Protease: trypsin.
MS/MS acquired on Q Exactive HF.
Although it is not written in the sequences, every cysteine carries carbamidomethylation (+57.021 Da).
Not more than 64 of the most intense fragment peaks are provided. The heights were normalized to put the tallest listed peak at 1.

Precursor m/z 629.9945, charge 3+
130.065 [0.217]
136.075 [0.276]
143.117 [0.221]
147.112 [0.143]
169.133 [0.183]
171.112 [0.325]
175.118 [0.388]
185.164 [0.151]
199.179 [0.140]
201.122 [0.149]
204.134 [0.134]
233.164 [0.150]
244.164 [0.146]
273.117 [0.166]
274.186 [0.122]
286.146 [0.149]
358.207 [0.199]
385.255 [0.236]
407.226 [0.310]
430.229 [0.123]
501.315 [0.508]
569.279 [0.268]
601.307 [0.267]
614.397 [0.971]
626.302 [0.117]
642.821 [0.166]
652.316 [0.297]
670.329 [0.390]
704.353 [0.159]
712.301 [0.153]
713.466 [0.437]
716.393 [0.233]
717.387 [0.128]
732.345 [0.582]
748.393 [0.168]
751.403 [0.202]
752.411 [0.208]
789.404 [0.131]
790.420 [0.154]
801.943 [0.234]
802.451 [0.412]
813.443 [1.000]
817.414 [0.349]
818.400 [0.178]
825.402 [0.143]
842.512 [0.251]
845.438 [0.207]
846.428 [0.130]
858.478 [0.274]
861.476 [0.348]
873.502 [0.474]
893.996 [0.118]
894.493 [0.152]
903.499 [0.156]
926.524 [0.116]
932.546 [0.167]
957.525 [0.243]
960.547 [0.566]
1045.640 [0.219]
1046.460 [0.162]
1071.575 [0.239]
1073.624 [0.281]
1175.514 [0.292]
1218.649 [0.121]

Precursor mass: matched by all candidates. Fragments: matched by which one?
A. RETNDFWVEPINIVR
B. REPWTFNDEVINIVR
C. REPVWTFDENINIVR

REPWTFNDEVINIVR (B). The matched b and y ions number 6 for A, 15 for B and 5 for C.

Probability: 99%
Annotation: 175.118 = y1, 274.186 = y2, 286.146 = b2, 501.315 = y4, 569.279 = b4, 601.307 = y10-17^2, 614.397 = y5, 652.316 = b5-18, 670.329 = b5, 713.466 = y6, 789.404 = a6, 817.414 = b6, 842.512 = y7, 957.525 = y8, 1046.460 = b8, 1071.575 = y9, 1175.514 = b9, 1218.649 = y10